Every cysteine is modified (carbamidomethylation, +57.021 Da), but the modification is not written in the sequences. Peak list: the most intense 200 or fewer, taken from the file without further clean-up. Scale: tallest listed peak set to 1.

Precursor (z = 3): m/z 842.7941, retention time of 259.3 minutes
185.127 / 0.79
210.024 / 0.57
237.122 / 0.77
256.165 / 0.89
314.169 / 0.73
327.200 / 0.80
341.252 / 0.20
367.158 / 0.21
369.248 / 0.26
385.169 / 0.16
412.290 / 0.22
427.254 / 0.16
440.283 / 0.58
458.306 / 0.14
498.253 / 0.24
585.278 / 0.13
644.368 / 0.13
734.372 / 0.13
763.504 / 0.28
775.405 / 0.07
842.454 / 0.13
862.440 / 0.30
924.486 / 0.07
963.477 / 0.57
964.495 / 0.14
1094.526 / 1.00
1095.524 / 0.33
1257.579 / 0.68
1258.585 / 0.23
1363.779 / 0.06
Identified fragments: y2+ +FA (237.122); y7+ (734.372); y10+ +AAS (963.477); b2+ +LA (185.127); b3+ +A (256.165); b4+ +L (369.248); b5+ +A (440.283); b8+ +PLL (763.504); b14+ (1363.779); a4+ (341.252); a5+ (412.290); internal-AALA (327.200); internal-PASE (385.169); internal-PASEL (498.253)
Rank 1: LAALAPLLLSAAEELSAASPASELFA
How sure: 90%
PTMs: none
Formula: C115H188N26O37
Calculated mass: 2525.3629 Da
Error: -0.9 ppm
Intensity explained: 54%
Backbone bonds with an ion: 9 of 25
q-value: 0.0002
Order not shown by the fragments: L1-A2, P6-L8, L9-E14, L15-S16, A17-S19, P20-L24, F25-A26

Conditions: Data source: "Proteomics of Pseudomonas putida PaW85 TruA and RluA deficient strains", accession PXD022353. The sample was prepared from Pseudomonas putida KT2440. Recorded for this sample: strain: PaW85 (KT2440 isogenic); material: whole cells; genotype: truA deletion; medium: M9 glucose + casamino acids; time: mid-log phase. The digest was prepared with trypsin. The data come from LTQ Orbitrap XL.